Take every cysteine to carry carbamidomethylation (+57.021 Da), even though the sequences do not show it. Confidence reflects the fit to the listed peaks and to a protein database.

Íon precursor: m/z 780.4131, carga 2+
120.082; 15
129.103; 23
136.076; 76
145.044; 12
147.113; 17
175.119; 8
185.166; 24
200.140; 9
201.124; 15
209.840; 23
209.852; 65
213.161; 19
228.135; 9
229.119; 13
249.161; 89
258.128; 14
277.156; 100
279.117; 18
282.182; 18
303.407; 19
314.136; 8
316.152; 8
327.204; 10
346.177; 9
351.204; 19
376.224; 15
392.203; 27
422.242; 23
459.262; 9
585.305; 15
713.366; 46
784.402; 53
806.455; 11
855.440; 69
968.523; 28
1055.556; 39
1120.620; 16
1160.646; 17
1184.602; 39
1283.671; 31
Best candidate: YLVESLAAGAYAGFK
ID confidence: confident
Alternative assignments: none in contention
Elemental formula: C74H110N16O21; Calculated mass: 1558.8031 Da; Mass error: +5.4 ppm; Share of listed intensity explained: 72%; Bonds covered: 11 of 14; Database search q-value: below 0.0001; Protein: Ubiquinone biosynthesis monooxygenase COQ6, mitochondrial (Coq6, Q9VMQ5); Protein's organism: Drosophila melanogaster; Measured neutral mass: 1558.812 Da; Residues the ladder does not order: Y1-L2, G9-A10, G13-F14
Explained peaks: b2 (277.156), a2 (249.161), Y immonium (136.076), y9 (855.440), y8 (784.402), y7 (713.366), y12 (1184.602), y11 (1055.556), y13 (1283.671), y10 (968.523), int LV-CO (185.166), y4 (422.242), y1-H2O (129.103), y3 (351.204), int LV (213.161), y1 (147.113), F immonium (120.082), int SL (201.124), y5 (585.305), b3 (376.224), int VE (229.119), int VES (316.152)

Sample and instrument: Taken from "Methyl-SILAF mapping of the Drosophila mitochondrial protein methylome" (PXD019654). The sample analysed here came from Drosophila melanogaster. Digestion enzyme: trypsin. Fragmented using HCD.